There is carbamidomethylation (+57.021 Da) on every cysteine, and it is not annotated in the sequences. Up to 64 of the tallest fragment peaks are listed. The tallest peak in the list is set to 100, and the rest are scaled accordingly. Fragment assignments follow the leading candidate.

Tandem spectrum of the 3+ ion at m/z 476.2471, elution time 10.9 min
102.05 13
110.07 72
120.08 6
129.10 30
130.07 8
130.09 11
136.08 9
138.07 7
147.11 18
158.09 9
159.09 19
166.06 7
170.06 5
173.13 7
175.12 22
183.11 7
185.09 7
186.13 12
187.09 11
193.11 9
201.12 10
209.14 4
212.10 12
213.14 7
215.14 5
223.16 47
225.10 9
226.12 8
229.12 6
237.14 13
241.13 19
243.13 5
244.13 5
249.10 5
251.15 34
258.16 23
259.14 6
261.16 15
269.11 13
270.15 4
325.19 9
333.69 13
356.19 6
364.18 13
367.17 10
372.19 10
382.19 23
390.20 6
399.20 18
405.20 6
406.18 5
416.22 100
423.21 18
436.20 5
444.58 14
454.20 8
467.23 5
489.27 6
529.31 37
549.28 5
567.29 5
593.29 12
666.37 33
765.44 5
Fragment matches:
y1	147.11
y2	261.16
y3	390.20
y4	489.27
b3	367.17
b4	454.20
b5	567.29
y1-H2O	129.10
y1-NH3	130.09
y2-NH3	244.13
y3-H2O	372.19
y3-NH3++	187.09
b2-H2O	212.10
b4-H2O	436.20
b5-H2O	549.28
internal-HSLE	467.23
immonium E	102.05
immonium H	110.07
Possible sequences:
* TQHSLELEVENK (confidence 99%)
Modified residues: none; Precursor error: +6.6 ppm; Matched intensity: 27%; Backbone bonds with an ion: 7 of 11

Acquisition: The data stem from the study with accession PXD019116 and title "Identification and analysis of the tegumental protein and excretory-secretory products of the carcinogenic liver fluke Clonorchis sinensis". Species listed for the study: Rattus norvegicus and Clonorchis sinensis. Proteome characterisation of adult Clonorchis sinensis liver flukes, a carcinogenic parasite, to find excretory-secretory products, tegument proteins and outer surface proteins. Three fractions were each analysed once: 6-h culture supernatant, sequentially extracted tegument, and surface-biotinylated proteins purified by streptavidin. Proteins in urea lysis buffer were acetone precipitated, reduced, alkylated and trypsin digested, then desalted on Strata X SPE. NanoLC (EASY-nLC 1000, C18) coupled to an LTQ Orbitrap Elite, data-dependent top-20 HCD. The sample: time: adult stage. Protease: trypsin. Analysis was carried out on LTQ Orbitrap Elite.